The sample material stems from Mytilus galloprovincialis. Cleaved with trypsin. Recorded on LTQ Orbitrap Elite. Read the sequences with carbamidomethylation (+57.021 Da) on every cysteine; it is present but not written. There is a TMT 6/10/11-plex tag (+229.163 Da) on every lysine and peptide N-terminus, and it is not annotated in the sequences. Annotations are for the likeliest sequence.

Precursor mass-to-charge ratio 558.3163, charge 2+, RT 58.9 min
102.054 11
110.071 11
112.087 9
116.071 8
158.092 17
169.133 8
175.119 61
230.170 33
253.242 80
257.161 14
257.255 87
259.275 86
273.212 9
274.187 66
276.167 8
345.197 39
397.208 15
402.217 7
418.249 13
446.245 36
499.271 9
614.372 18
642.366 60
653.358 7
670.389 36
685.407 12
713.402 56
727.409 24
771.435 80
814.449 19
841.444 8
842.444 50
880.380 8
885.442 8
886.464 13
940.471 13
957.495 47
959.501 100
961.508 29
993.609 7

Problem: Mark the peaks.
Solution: y1 = 175.119 | y2 = 274.187 | y6 = 670.389 | y7 = 771.435 | b1 = 345.197 | b2 = 446.245 | b4 = 642.366 | b5 = 713.402 | b6 = 842.444 | y1-NH3 = 158.092 | y2-NH3 = 257.161 | y6-NH3 = 653.358 | a2 = 418.249 | a4 = 614.372 | a5 = 685.407 | a6 = 814.449 | internal-PVAE = 397.208 | imm(E) = 102.054 | imm(R-NH3) = 112.087 | intact tag = 230.170

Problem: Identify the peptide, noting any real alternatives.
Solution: DTPVAEVR 99%

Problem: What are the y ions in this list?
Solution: y1, y2, y6 and y7.

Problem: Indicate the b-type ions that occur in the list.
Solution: b1, b2, b4, b5 and b6.